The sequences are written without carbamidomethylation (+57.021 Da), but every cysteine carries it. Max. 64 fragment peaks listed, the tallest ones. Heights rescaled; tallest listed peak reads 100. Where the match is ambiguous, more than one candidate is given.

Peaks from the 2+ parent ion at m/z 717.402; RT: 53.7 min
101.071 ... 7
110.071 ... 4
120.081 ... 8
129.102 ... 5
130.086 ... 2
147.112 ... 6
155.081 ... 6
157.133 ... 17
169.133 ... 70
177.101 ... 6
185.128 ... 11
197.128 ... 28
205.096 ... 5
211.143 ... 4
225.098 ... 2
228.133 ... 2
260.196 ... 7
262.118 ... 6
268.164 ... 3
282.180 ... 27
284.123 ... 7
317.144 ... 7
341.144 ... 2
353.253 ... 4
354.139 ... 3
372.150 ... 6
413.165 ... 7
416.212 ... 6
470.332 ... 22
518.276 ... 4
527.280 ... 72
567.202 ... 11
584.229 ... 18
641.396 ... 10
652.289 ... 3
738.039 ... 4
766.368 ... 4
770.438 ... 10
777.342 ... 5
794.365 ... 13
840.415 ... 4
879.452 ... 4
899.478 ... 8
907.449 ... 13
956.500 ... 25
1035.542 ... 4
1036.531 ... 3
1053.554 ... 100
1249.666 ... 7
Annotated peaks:
y1: 147.112
y2: 260.196
y4: 470.332
y6: 641.396
y7: 770.438
y8: 899.478
y9: 956.500
y10: 1053.554
y10++: 527.280
y12: 1249.666
b2: 185.128
b3: 282.180
y1-H2O: 129.102
y1-NH3: 130.086
y10-H2O: 1035.542
y10-NH3: 1036.531
y10-H2O++: 518.276
a2: 157.133
int. PG: 155.081
int. PV-CO: 169.133
int. PV: 197.128
int. LP: 211.143
int. PGE: 284.123
int. PGEE: 413.165
int. PGEEGN: 584.229
Interpretation: ALPVPGEEGNPLLK
Confidence: very high
Formula: C65H108N16O20
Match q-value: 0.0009
Protein: Neutral amino acid transporter B(0) (SLC1A5, Q95JC7)
Location: 508-521
Species: Bos taurus
Peptide ends: one end was not made by the enzyme

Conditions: Biological source: Bos taurus. The sample: strain: TBL20 (BL20 infected with Theileria annulata Hissar); material: extracellular vesicles from culture supernatant; treatment: Theileria annulata infection; time: 12 hours conditioning; medium: RPMI with 20% EV-depleted fetal calf serum; extract: ultracentrifugation EV pellet, tryptic digest. Proteolysis was carried out with trypsin. Recorded on Q Exactive.